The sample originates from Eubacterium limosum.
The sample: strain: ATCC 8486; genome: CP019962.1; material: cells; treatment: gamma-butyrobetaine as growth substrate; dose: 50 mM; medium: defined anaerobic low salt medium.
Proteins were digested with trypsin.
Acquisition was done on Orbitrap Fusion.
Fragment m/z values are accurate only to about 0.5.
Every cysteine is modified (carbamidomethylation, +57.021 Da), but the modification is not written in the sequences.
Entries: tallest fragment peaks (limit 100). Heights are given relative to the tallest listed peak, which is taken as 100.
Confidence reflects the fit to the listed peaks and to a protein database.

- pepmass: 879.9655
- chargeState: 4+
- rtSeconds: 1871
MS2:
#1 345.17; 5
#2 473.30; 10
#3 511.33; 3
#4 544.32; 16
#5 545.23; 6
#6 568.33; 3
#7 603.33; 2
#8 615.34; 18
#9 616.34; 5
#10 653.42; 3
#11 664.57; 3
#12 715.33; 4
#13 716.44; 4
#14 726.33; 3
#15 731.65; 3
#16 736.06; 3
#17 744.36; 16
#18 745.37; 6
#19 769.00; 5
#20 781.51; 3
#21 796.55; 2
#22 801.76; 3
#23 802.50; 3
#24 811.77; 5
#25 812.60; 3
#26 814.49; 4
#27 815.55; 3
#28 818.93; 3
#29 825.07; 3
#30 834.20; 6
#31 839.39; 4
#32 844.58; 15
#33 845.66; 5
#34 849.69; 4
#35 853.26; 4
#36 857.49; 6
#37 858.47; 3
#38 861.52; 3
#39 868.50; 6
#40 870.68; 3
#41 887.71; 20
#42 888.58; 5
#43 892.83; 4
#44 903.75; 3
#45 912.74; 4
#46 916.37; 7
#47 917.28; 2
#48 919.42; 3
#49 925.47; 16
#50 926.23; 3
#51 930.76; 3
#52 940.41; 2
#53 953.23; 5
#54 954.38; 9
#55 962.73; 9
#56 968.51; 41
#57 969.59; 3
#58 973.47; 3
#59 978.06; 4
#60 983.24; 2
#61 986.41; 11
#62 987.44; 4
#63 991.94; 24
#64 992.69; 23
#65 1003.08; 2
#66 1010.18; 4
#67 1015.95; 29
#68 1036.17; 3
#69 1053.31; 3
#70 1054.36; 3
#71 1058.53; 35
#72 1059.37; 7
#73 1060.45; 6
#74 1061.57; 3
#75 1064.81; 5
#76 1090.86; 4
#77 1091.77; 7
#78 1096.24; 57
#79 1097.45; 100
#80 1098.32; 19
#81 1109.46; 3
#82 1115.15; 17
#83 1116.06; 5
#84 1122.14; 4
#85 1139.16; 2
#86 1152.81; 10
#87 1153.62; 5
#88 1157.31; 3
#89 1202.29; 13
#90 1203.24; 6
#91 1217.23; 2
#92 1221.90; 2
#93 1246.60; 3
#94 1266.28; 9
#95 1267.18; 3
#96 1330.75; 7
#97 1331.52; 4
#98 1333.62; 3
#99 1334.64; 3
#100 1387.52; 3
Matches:
1. LNPDAGLSATPKDITENPKNLNVQELEAAQLGR (99%)
Elemental formula: C150H250N44O53 | Intensity explained: 55% | Order not fixed by the main ion series: L1-N2, P3-G6, L7-A9, P11-N22, L31-G32
Explained peaks: {"y31 3+": 1097.45, "b27 3+ or y9-H2O": 968.51, "b30 3+": 1058.53, "b29 3+": 1015.95, "b28 3+": 991.94, "b25 3+ or y24-H2O 3+": 887.71, "y6": 615.34, "b32 3+": 1115.15, "y7": 744.36, "y5": 544.32, "b26 3+": 925.47, "b24 3+": 844.58, "b23 2+": 1202.29, "y9": 986.41, "y4": 473.30, "b22 2+": 1152.81, "b24 2+": 1266.28, "y7 isotope": 745.37, "y8": 857.49, "y5 isotope": 545.23, "y3": 345.17, "y6 isotope": 616.34, "y9 isotope": 987.44, "b9": 839.39, "b6": 568.33, "y7-H2O": 726.33, "y8 isotope": 858.47, "b10": 940.41}